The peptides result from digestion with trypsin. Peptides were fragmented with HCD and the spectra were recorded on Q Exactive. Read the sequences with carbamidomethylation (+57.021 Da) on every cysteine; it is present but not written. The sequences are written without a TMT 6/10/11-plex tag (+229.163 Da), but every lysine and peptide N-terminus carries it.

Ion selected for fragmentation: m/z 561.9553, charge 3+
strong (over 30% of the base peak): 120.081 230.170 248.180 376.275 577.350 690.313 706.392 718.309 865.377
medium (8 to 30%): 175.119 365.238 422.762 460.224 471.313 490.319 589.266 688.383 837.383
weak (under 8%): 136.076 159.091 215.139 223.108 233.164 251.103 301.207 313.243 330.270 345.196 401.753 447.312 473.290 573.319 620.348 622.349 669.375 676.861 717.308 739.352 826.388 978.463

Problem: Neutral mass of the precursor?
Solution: 1682.844 Da, from (m/z − 1.00728) × 3.

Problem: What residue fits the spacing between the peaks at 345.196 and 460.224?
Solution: With a residue mass of 115.027, aspartate (D) matches the gap of 115.028.

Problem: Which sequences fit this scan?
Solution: DDEEFIESNK
Reliability: 99%
Other candidates: none in contention

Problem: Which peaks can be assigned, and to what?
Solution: [(718.309, "b4+"), (230.170, "intact tag"), (865.377, "b5+"), (120.081, "imm(F)"), (577.350, "y3+"), (376.275, "y1+"), (706.392, "y4+"), (690.313, "a4+"), (837.383, "a5+"), (589.266, "b3+"), (460.224, "b2+"), (490.319, "y2+"), (688.383, "y4-H2O+"), (473.290, "y2-NH3+"), (978.463, "b6+"), (345.196, "b1+")]

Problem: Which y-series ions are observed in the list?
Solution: y1, y2, y3 and y4.

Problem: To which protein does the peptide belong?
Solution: Ceruloplasmin (CP, P00450), residues 948 to 957.